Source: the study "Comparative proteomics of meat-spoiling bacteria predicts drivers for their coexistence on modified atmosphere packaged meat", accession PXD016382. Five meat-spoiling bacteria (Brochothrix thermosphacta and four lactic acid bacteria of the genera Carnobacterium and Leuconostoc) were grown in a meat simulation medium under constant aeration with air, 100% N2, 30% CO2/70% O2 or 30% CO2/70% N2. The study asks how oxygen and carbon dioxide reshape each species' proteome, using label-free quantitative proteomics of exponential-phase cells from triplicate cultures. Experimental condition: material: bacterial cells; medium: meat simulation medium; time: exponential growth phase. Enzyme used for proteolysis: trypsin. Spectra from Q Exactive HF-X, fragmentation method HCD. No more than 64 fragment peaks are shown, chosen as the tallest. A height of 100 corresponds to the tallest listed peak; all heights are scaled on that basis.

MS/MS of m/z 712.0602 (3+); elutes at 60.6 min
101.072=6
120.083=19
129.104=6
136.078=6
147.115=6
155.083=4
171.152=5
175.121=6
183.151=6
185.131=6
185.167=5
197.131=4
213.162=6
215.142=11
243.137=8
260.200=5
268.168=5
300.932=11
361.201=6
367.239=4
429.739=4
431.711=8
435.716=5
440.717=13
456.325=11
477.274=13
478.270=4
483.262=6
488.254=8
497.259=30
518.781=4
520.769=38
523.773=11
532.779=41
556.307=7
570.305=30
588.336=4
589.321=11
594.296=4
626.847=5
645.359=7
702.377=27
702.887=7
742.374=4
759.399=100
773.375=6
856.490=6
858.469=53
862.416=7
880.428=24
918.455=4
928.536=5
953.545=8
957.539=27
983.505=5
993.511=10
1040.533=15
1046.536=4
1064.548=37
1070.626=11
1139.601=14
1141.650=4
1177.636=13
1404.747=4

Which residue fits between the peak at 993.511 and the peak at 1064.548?
Spacing 71.037 -> alanine (A), residue mass 71.037.

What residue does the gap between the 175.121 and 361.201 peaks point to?
They sit 186.080 apart, and that matches tryptophan (W) (residue mass 186.079).

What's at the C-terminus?
Arginine, symbol R.

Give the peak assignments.
mz,ion
175.121,y1 +R
361.201,y2 +W
588.336,y4 +NL
645.359,y5 +G
702.377,y6 +G
759.399,y7 +G
858.469,y8 +V
429.739,y8 2+
957.539,y9 +V
1070.626,y10 +I
594.296,b5
880.428,b8 +GTQ
440.717,b8 2+
993.511,b9 +I
497.259,b9 2+
1064.548,b10 +A
532.779,b10 2+
1177.636,b11 +I
589.321,b11 2+
742.374,y7-NH3
862.416,b8-H2O
431.711,b8-H2O 2+
488.254,b9-H2O 2+
1046.536,b10-H2O
523.773,b10-H2O 2+
185.131,int. IA
185.167,int. IV-CO
213.162,int. IV
101.072,imm(Q)

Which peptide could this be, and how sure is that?
#1 EVHDLGTQIAIVVGGGNLWR	99%

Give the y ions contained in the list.
y1, y2, y4, y5, y6, y7, y8, y9 and y10.

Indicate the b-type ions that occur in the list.
b5, b8, b9, b10 and b11.

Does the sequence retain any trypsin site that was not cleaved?
Count: 0.